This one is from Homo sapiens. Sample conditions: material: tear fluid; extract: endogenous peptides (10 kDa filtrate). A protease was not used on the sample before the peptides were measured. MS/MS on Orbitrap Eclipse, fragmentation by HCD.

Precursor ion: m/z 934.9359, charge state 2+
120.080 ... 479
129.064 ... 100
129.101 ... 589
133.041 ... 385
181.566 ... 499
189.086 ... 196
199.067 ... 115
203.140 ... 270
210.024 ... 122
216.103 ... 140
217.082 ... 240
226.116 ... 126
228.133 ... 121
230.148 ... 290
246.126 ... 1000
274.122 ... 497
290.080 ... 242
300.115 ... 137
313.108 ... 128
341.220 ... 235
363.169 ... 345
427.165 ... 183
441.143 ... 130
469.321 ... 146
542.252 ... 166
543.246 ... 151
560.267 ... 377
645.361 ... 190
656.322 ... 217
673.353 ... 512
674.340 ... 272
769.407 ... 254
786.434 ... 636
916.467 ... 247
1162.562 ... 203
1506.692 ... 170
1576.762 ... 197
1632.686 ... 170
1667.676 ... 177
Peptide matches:
1) SETKNLLFNDNTEC[Carbamidomethyl]LA (fairly confident)
Precursor mass error: -2.6 ppm
Bond coverage: 7 of 15
Protein match: Lactotransferrin (LTF, P02788)
Species: Homo sapiens
Order not shown by the fragments: S1-E2, T3-N5, F8-D10, N11-E13, L15-A16
Fragment annotation:
- Imm-F, 120.080
- Imm-C(cam), 133.041
- a2, 189.086
- y2, 203.140
- b2, 217.082
- int. NL, 228.133
- int. TK, 230.148
- int. C[Carbamidomethyl]L-CO, 246.126
- int. C[Carbamidomethyl]L, 274.122
- int. EC[Carbamidomethyl], 290.080
- b3-H2O, 300.115
- int. NLL, 341.220
- y3, 363.169
- b5-H2O, 542.252
- b5-NH3, 543.246
- b5, 560.267
- b6-NH3, 656.322
- b6, 673.353
- b7-NH3, 769.407
- b7, 786.434
- b8-NH3, 916.467
- b10, 1162.562
- b13, 1506.692